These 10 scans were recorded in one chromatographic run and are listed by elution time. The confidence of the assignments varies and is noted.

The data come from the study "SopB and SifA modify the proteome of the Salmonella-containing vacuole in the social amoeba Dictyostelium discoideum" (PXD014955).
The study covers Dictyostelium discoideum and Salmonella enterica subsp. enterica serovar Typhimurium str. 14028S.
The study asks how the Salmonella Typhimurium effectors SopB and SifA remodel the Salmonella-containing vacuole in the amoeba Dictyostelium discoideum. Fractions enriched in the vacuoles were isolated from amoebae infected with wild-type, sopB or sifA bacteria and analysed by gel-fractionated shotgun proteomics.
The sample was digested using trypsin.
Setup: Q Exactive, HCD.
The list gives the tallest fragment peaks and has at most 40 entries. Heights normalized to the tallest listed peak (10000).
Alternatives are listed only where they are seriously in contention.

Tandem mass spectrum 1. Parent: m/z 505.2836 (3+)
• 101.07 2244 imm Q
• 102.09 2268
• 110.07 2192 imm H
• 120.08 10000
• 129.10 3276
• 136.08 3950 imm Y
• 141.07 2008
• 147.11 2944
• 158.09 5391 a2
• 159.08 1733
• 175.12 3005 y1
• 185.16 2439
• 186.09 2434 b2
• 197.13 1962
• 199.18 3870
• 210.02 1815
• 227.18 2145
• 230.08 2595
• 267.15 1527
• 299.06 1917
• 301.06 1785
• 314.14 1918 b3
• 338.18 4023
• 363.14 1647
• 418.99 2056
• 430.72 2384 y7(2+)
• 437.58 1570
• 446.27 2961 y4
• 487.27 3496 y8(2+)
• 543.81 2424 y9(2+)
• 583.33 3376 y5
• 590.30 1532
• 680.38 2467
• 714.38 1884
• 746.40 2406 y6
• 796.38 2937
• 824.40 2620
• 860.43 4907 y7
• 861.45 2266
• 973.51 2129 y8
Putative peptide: NAQILINYHALSR at M+1 [near certain, 99%]
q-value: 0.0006; From protein: Probable cytochrome P450 508A2 (cyp508A2-1, Q556M4); Taxon: Dictyostelium discoideum

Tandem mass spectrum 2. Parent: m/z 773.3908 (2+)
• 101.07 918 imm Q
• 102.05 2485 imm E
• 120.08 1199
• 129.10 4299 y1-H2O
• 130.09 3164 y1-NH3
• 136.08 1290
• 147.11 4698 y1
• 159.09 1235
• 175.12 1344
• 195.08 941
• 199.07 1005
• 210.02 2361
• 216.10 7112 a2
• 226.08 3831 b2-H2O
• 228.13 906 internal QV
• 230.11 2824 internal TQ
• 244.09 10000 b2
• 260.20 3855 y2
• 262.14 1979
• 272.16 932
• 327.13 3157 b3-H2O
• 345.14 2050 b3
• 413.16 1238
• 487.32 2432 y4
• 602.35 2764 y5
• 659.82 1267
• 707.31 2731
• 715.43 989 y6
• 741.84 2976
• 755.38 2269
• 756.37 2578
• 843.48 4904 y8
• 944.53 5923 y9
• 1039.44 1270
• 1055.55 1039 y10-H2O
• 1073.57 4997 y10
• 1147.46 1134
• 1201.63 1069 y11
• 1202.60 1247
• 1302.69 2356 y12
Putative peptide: NETQETAGLN(deam)QVLK [very likely, 95%]
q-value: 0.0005; From protein: Mitochondrial-processing peptidase subunit alpha-2 (mppA2, Q54F93); Taxon: Dictyostelium discoideum

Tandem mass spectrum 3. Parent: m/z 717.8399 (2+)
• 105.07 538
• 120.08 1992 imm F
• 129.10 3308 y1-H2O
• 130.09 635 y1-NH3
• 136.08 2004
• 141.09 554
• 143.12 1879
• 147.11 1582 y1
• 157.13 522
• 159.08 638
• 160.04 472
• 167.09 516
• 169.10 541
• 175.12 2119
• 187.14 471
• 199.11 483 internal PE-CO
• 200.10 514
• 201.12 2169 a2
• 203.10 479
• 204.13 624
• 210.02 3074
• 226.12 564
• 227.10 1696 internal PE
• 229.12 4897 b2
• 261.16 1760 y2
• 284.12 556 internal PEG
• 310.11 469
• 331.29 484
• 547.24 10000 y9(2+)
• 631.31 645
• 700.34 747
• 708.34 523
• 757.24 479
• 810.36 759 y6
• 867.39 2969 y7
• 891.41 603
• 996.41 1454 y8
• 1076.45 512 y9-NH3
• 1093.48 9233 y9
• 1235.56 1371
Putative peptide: IDIPEGSEFE(cam)NK [long shot, 35%]; or IDIPEGSE(cam)FENK [long shot, 35%]
Too few site-determining ions to place the modification firmly.

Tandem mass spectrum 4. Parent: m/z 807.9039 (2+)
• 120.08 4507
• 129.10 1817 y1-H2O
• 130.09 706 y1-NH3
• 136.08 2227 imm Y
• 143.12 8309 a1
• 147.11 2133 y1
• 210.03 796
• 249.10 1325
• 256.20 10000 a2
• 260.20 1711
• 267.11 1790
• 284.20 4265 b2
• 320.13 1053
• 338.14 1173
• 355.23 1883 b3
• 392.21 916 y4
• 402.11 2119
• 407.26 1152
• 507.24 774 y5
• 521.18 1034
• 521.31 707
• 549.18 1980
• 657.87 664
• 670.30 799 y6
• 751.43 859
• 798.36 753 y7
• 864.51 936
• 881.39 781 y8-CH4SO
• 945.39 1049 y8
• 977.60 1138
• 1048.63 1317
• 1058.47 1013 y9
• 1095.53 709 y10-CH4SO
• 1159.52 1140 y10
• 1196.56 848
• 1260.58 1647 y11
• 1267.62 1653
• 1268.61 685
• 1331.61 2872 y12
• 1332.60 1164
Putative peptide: (cam)-LLATTLM(ox)QYDGTSK [likely, 65%]

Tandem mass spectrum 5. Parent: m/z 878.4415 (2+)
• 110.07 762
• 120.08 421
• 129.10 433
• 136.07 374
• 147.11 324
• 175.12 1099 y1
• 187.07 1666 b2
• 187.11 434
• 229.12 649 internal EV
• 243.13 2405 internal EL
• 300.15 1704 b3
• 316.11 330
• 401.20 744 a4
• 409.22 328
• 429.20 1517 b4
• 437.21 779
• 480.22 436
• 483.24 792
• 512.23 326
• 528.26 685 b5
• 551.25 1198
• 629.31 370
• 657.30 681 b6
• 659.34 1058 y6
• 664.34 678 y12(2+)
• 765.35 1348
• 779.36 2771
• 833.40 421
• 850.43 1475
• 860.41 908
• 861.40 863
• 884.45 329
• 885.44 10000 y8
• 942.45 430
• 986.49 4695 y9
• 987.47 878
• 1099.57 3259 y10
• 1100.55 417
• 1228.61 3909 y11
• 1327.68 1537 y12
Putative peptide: GELEVELTPQ(deam)GNLAER [very likely, 95%]
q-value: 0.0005; From protein: Probable succinyl-CoA:3-ketoacid coenzyme A transferase, mitochondrial (oxct1, Q54JD9); Taxon: Dictyostelium discoideum

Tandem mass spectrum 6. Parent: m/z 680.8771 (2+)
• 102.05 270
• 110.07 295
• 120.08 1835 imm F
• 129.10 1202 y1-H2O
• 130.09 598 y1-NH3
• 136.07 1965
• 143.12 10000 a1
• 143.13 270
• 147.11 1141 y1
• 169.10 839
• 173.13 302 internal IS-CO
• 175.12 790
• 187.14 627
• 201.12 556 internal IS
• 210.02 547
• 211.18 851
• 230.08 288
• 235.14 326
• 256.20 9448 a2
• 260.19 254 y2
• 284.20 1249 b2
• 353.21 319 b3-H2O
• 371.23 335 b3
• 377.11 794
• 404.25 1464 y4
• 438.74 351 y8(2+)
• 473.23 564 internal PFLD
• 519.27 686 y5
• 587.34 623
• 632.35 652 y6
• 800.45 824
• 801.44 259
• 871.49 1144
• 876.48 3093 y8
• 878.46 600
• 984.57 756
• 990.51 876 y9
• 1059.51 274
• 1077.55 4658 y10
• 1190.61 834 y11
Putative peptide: (cam)-LISNPFLDGSLK [likely, 70%]

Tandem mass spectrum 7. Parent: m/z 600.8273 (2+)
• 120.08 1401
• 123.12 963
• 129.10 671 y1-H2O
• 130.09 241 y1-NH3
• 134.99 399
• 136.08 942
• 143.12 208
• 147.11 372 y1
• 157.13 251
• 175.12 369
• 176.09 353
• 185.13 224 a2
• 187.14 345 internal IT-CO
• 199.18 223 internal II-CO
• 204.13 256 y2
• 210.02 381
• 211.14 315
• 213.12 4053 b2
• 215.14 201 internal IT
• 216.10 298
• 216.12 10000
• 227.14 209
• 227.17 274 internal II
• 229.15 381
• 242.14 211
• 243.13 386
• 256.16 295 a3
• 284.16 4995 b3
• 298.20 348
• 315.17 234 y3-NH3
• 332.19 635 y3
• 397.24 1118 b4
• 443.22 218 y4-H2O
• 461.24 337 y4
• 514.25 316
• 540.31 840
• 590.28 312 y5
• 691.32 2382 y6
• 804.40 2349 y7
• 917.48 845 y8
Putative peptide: (fo)-IAAIITEEQGK [very likely, 90%]
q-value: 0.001; From protein: Probable methylmalonate-semialdehyde/malonate-semialdehyde dehydrogenase [acylating], mitochondrial (mmsdh, Q54I10); Taxon: Dictyostelium discoideum

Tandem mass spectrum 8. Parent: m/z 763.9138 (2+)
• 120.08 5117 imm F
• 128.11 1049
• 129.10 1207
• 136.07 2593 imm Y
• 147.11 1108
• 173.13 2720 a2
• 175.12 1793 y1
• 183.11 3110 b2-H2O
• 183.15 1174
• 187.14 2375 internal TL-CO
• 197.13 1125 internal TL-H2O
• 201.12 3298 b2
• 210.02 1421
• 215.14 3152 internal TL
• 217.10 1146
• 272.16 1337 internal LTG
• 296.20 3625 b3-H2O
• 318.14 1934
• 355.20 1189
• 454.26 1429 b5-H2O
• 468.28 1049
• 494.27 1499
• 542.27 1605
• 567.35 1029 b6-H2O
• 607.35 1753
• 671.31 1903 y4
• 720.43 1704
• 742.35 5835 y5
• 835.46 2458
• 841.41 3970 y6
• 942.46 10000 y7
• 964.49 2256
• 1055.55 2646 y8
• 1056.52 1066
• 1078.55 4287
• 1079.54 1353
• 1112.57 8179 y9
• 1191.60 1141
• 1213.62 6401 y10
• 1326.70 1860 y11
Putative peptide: VTLTGLTVAE(cam)YFR [long shot, 35%]

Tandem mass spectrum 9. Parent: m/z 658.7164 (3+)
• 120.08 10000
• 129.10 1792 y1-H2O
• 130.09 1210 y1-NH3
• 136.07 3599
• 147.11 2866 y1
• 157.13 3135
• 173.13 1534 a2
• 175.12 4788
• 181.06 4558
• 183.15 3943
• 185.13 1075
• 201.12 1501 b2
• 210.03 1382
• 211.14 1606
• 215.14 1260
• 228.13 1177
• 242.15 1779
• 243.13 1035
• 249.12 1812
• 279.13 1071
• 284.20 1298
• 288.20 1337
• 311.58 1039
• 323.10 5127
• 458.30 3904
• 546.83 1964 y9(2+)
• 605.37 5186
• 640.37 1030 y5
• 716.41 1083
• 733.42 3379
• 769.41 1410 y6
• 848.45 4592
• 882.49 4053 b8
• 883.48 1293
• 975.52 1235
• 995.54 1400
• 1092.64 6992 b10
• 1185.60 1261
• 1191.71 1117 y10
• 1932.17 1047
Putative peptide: ISNVQQLVPILELVH(cam)SK [long shot, 35%]

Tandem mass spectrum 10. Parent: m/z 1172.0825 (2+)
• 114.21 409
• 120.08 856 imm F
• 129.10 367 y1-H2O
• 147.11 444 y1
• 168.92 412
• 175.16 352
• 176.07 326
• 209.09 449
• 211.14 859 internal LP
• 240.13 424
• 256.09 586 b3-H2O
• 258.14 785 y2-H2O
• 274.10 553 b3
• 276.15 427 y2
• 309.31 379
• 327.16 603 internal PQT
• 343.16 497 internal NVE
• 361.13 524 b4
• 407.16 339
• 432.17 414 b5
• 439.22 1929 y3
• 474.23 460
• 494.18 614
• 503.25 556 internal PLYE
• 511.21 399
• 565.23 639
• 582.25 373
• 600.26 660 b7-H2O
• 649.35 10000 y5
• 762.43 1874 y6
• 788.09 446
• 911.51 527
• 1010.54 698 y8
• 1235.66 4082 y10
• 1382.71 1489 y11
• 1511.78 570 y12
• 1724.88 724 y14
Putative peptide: GTDSASVNVEFPQTFLPLYEK at M+1 [near certain, 99%]
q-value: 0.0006; From protein: Bifunctional purine biosynthesis protein purH (purH, Q86L14); Taxon: Dictyostelium discoideum